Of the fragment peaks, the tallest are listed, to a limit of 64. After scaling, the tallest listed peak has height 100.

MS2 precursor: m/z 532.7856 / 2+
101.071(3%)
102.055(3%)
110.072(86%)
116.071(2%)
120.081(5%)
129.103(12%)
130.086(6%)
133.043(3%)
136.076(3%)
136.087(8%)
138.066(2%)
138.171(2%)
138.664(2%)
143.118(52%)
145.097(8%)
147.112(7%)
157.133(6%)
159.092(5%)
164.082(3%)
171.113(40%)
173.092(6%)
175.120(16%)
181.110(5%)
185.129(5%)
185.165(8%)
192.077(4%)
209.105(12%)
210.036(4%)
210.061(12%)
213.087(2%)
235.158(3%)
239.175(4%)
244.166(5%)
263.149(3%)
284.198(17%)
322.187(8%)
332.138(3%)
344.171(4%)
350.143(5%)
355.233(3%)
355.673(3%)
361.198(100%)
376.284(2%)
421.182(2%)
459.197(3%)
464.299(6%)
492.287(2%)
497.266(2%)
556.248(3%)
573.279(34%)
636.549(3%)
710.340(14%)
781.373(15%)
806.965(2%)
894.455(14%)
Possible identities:
- AVLAHPDWR, probability 0.99
Modifications: none | Chemical formula: C49H73N15O12 | Error: +0.3 ppm | Precursor neutral mass: 1063.557 Da
Fragment annotation: y1 (175.12), y2 (361.20), y4 (573.28), y5 (710.34), y5^2 (355.67), y6 (781.37), y7 (894.46), y8^2 (497.27), b2 (171.11), b3 (284.20), b4 (355.23), b5 (492.29), y2-NH3 (344.17), y3-NH3 (459.20), y4-NH3 (556.25), a2 (143.12), a5 (464.30), LA-CO internal (157.13), AH-CO internal (181.11), LA internal (185.13), AH internal (209.11), PD internal (213.09), LAH internal (322.19), AHPD internal (421.18), immonium H (110.07), immonium W (159.09)

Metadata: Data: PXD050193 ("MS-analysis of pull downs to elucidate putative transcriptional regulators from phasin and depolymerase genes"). The sample is from Cupriavidus necator H16. Sample details: strain: Re2058/pCB113 (derived from H16); material: promoter pull-down eluate from crude protein extract; medium: mineral salts medium with canola oil and urea; treatment: promoter DNA pull-down. Digested with trypsin. For these measurements the instrument was Q Exactive HF. Fragment m/z values are singly charged equivalents where a charge could be assigned, and as recorded otherwise.